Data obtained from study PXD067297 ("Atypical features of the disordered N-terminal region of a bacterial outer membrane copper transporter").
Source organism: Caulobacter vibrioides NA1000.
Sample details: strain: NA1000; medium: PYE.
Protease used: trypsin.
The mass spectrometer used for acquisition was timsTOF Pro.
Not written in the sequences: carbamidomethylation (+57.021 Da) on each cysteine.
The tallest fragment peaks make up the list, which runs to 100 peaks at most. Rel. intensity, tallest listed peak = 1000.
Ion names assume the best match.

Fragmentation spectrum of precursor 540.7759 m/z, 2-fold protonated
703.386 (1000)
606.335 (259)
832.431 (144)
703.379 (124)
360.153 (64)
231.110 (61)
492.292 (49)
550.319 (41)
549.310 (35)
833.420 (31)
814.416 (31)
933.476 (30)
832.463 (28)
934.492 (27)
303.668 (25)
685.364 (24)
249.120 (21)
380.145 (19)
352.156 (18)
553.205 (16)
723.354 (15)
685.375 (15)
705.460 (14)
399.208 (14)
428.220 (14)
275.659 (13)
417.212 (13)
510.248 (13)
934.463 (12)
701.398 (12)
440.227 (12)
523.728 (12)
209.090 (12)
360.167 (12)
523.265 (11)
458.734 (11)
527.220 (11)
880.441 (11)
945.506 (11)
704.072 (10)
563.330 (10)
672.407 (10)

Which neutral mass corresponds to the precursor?
Evaluating 2 × (m/z − 1.00728) gives 1079.537 Da.

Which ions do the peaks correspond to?
231.110 b2-H2O
249.120 b2
303.668 y6^2
360.153 b3-H2O
458.734 y9-NH3^2
492.292 y4
549.310 y5
606.335 y6
703.386 y7
814.416 y8-H2O
832.431 y8
933.476 y9

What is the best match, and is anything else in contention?
FTEPGGGFLR
Match confidence: confident, 99%

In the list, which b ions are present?
b2.

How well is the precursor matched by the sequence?
The calculated value is m/z 540.7773, and the resulting error is -2.5 ppm.

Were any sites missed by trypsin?
No site was missed.

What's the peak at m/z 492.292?
That's y4 at m/z 492.292, in other words the last 4 residues (GFLR), charge 1+.